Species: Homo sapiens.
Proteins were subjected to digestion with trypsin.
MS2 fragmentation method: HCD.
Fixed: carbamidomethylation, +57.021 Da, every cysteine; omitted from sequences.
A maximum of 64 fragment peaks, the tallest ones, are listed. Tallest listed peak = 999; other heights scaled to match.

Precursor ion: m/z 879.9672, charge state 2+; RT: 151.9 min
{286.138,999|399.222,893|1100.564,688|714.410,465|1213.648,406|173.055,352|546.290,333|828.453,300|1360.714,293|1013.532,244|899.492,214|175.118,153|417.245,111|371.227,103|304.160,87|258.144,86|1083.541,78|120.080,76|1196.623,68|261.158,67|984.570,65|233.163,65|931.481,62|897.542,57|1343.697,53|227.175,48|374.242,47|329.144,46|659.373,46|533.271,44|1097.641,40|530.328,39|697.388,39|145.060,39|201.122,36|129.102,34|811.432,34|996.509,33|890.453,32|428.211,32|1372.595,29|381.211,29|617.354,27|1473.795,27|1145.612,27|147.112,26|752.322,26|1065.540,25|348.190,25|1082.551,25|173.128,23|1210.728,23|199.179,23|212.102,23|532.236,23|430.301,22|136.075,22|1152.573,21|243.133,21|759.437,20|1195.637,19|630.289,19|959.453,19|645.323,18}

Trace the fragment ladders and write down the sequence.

A neutral mass of 1757.920 Da follows from the precursor at m/z 879.9672 with charge 2+.

For the y series, read from the C-terminus and start from water plus a proton (19.018):
y1 175.118: +156.100 = R
y2 304.160: +129.042 = E
y3 417.245: +113.085 = L/I
y4 530.328: +113.083 = L/I
y5 617.354: +87.026 = S
y6 714.410: +97.056 = P
y7 828.453: +114.043 = N
y8 899.492: +71.039 = A
y9 1013.532: +114.040 = N
y10 1100.564: +87.032 = S
y11 1213.648: +113.084 = L/I
y12 1360.714: +147.066 = F
y13 1473.795: +113.081 = L/I
From the final y ion to the full peptide (MH+): 285.13 = a gap (could be E + R, or V + W, in either order)

Reading the b ions from the N-terminus, with a proton (1.007) as the start:
b 173.055: +172.048 = a gap (could be D + G, in either order)
b 286.138: +113.083 = L/I
b 399.222: +113.084 = L/I
b 546.290: +147.068 = F
b 659.373: +113.083 = L/I
b 931.481: +272.108 = a gap (residues unknown)

Result: (172.048 Da)LLFLSNANPSLLER, incomplete where a mass is shown. Any L could be I.

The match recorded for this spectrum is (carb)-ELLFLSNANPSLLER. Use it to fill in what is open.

(carb)-E accounts for the 172.048 gap (calc. 172.048).
The peptide's calculated mass is 1757.931 Da.

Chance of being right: 99%
What each peak is: 120.080 = immonium F, 145.060 = a1, 173.055 = b1, 173.128 = int(LS-CO), 175.118 = y1, 199.179 = int(LL-CO), 201.122 = int(LS), 212.102 = int(NP), 227.175 = int(LL), 233.163 = int(LF-CO), 243.133 = int(LE), 258.144 = a2, 261.158 = int(LF), 286.138 = b2, 304.160 = y2, 348.190 = int(FLS), 371.227 = a3, 374.242 = int(LLF), 381.211 = b3-H2O, 399.222 = b3, 417.245 = y3, 530.328 = y4, 546.290 = b4, 617.354 = y5, 659.373 = b5, 697.388 = y6-NH3, 714.410 = y6, 811.432 = y7-NH3, 828.453 = y7, 899.492 = y8, 931.481 = b8, 996.509 = y9-NH3, 1013.532 = y9, 1082.551 = y10-H2O, 1083.541 = y10-NH3, 1100.564 = y10, 1195.637 = y11-H2O, 1196.623 = y11-NH3, 1213.648 = y11, 1343.697 = y12-NH3, 1360.714 = y12, 1473.795 = y13